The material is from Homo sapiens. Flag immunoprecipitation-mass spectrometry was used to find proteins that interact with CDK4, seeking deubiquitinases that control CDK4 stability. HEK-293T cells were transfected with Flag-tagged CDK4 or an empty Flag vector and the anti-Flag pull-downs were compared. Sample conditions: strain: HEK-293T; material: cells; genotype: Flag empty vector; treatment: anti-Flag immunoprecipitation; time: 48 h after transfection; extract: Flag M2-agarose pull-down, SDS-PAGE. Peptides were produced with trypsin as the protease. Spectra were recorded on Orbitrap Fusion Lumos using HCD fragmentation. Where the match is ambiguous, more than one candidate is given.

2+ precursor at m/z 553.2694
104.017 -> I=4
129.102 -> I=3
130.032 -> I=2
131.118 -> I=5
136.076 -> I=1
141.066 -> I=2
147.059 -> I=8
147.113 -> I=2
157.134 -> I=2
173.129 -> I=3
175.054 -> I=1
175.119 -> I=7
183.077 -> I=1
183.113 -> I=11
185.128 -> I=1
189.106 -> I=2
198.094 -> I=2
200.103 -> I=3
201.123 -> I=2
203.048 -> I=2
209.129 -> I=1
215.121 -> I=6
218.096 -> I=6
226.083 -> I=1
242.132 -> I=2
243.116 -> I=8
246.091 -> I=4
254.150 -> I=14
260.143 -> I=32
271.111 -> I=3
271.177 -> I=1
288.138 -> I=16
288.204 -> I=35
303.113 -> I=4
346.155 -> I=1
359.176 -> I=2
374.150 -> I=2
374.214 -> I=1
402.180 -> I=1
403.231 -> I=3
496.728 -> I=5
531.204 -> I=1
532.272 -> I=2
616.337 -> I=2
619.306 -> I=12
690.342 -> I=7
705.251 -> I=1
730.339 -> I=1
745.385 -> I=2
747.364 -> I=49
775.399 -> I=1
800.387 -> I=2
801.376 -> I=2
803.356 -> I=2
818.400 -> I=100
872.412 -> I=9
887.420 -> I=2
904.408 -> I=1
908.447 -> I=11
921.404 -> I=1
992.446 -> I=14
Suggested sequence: LC[Propionamide]AGASEDIR
Estimated confidence: very likely
Mods: propionamide on C2
Share of listed intensity explained: 71%
Bond coverage: 9 of 9
Protein match: Unconventional myosin-VI (MYO6, Q9UM54)
Location: 251-260
Neutral mass: 1104.524 Da
Stretches of unproven order: none
Labelled peaks: y1 (175.119); y2 (288.204); y3 (403.231); y4 (532.272); y5 (619.306); y6 (690.342); y7 (747.364); y8 (818.400); y9 (992.446); y9++ (496.728); b2 (288.138); b3 (359.176); y2-NH3 (271.177); y7-NH3 (730.339); y8-H2O (800.387); y8-NH3 (801.376); a2 (260.143); int AGA (200.103); int C[Propionamide]A-CO (218.096); int C[Propionamide]A (246.091); int C[Propionamide]AG (303.113); int C[Propionamide]AGA (374.150)